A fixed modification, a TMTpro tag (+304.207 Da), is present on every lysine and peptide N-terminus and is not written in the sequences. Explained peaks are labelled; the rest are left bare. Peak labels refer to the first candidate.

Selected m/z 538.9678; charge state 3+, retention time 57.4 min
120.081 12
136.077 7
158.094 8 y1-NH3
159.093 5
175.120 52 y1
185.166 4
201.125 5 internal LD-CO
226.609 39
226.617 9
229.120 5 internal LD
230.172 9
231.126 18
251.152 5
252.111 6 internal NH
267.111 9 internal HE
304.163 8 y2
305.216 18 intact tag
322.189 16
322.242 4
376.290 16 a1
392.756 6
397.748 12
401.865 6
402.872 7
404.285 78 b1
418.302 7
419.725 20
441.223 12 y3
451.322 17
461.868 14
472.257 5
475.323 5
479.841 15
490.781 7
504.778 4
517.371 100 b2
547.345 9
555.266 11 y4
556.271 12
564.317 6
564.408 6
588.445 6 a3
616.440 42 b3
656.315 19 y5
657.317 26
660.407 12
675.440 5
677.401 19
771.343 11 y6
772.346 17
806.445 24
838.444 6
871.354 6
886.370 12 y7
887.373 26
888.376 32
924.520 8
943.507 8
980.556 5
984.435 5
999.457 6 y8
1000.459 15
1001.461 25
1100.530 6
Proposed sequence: VLVLDDTNHER (firm, 99%)
PTMs: only the fixed ones
Molecular formula: C63[13C]7H116N18[15N]2O23
Calculated mass: 1613.8698 Da
Precursor error: +7.3 ppm
Bond coverage: 10 of 10
Order taken from the database: none

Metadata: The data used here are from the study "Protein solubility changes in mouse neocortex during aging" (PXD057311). The sample is from Mus musculus. The study examines how protein solubility changes in mouse neocortex during aging, profiling the insoluble proteome (insolubilome) as a readout of proteostasis. Neocortex tissue fractions from mice of different ages were labelled with 18-plex TMT, pooled and fractionated, so every run contains all conditions. Sample details: run type: fraction series; material: neocortex; fraction: basic pH fraction 64. Enzyme: trypsin. Fragmentation was carried out by HCD, with Orbitrap Exploris 480 as the instrument.